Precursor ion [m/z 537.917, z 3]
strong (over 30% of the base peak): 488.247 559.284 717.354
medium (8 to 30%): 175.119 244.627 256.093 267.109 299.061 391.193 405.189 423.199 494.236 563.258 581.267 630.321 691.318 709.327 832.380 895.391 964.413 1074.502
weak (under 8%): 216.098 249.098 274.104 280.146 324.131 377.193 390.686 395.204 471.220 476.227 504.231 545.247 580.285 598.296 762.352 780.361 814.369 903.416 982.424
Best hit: EHGVASQADSAAPSER
Estimated probability: 99%
PTMs: none
Formula: C64H102N22O27
Calculated mass: 1610.7285 Da
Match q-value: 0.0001
Source protein: DnaJ homolog subfamily C member 2 (Dnajc2, P54103)
Taxon: Mus musculus
Measured neutral mass: 1610.729 Da
Order not fixed by the main ion series: E1-H2, S14-E15
Ions assigned: 488.247: y4+ | 559.284: y5+ | 717.354: y7+ | 630.321: y6+ | 832.380: y8+ | 709.327: b7+ | 691.318: b7-H2O+ | 494.236: b5+ | 964.413: b10-H2O+ | 244.627: y4++ | 563.258: b6-H2O+ | 581.267: b6+ | 405.189: b4-H2O+ | 175.119: y1+ | 895.391: b9+ | 423.199: b4+ | 256.093: internal ADS-H2O | 391.193: y3+ | 267.109: b2+ | 780.361: b8+ | 476.227: b5-H2O+ | 903.416: y9+ | 471.220: y4-NH3+ | 390.686: b8++ | 814.369: y8-H2O+ | 324.131: b3+ | 216.098: internal SQ | 982.424: b10+ | 249.098: b2-H2O+ | 762.352: b8-H2O+ | 395.204: a4+ | 274.104: internal ADS | 280.146: y5++

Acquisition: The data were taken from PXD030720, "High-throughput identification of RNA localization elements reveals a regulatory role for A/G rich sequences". Biological source: Mus musculus. Sample conditions: material: RNA pull-down eluate from differentiated neuronal cell lysate; extract: desthiobiotinylated RNA affinity purification. The proteins were cleaved with trypsin. The mass spectrometer used for acquisition was Q Exactive HF. Fragment m/z values are singly charged equivalents where a charge could be assigned, and as recorded otherwise.